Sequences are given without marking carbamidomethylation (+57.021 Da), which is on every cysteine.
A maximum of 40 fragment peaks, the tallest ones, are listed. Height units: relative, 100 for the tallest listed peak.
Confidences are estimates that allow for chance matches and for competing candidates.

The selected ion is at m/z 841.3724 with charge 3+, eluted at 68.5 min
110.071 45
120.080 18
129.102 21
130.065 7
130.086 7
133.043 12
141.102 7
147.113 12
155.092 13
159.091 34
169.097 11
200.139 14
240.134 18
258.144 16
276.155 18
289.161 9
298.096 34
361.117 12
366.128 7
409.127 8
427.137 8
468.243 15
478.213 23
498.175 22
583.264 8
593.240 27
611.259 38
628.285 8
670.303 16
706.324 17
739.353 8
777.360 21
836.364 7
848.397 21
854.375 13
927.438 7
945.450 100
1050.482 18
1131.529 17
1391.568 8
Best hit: HCEALKDFCTEWPAALDSDEK - 99%
PTMs: only the fixed ones; Chemical formula: C108H160N28O38S2; Theoretical neutral mass: 2521.0890 Da; Precursor error: +2.5 ppm; Share of listed intensity explained: 87%; Backbone bonds with an ion: 15 of 20; Source protein: Small ribosomal subunit protein mS35 (MRPS35, P82673); Protein positions: 122-142; Organism: Homo sapiens; Order not fixed by the main ion series: H1-C2, F8-E11, S18-D19
Annotation:
110.07	immonium H
120.08	immonium F
129.10	y1-H2O
130.09	y1-NH3
133.04	immonium C(cam)
141.10	int PA-CO
147.11	y1
159.09	immonium W
169.10	int PA
240.13	int PAA
258.14	y2-H2O
276.16	y2
298.10	b2
361.12	int CEA
409.13	b3-H2O
427.14	b3
468.24	int PAALD
478.21	y4
498.18	b4
583.26	a5
593.24	y5
611.26	b5
706.32	y6
739.35	b6
777.36	y7
836.36	b7-H2O
848.40	y8
854.38	b7
927.44	y9-H2O
945.45	y9
1131.53	y10
1391.57	b11

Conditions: Organism of origin: Homo sapiens. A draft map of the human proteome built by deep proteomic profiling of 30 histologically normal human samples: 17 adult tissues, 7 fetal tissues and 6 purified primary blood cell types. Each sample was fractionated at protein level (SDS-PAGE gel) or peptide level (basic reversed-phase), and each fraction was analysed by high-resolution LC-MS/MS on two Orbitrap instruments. Proteolytic enzyme: trypsin. Spectra were acquired by HCD fragmentation.